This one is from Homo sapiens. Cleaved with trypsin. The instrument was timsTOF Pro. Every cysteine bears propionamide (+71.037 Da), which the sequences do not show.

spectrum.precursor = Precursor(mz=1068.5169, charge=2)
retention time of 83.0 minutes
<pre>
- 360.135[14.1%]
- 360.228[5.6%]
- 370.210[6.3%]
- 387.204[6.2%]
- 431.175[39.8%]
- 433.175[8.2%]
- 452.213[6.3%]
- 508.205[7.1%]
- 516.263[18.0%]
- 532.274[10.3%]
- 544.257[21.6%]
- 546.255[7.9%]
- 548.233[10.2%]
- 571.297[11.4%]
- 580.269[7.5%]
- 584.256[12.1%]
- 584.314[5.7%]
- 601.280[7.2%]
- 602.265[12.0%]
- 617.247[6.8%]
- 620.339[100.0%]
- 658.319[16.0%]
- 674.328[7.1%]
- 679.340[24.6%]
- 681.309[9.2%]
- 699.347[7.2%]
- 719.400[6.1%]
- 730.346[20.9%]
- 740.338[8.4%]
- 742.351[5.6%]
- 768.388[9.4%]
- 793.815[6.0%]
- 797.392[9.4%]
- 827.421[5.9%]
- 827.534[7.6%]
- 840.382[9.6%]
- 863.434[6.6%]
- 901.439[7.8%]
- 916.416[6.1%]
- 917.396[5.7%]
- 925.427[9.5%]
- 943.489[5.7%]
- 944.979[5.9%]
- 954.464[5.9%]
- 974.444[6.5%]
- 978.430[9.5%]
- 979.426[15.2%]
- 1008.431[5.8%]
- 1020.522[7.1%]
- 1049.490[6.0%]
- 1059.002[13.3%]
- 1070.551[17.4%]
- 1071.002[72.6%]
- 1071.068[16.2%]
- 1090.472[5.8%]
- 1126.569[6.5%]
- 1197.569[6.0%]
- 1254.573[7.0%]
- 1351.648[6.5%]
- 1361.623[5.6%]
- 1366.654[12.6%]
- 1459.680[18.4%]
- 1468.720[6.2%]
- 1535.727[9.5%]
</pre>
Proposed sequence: CANALGPSPYADWVPFQTK (90%)
Elemental formula: C98H142N24O28S; Theoretical neutral mass: 2135.0146 Da; Precursor mass error: +2.2 ppm; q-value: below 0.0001; From protein: Tyrosine-protein kinase receptor TYRO3 (TYRO3, Q06418); Protein positions: 300-318; Order not shown by the fragments: C1-N3, P7-S8, P9-A11, D12-W13, P15-K19
Peak assignments:
y5: 620.339
y6: 719.400
y8: 1020.522
y11: 1351.648
y13: 1535.727
y13^2: 768.388
b3: 360.135
b4: 431.175
b5: 544.257
b6: 601.280
b6-NH3: 584.256
b7-NH3: 681.309
a5: 516.263
internal-ANAL: 370.210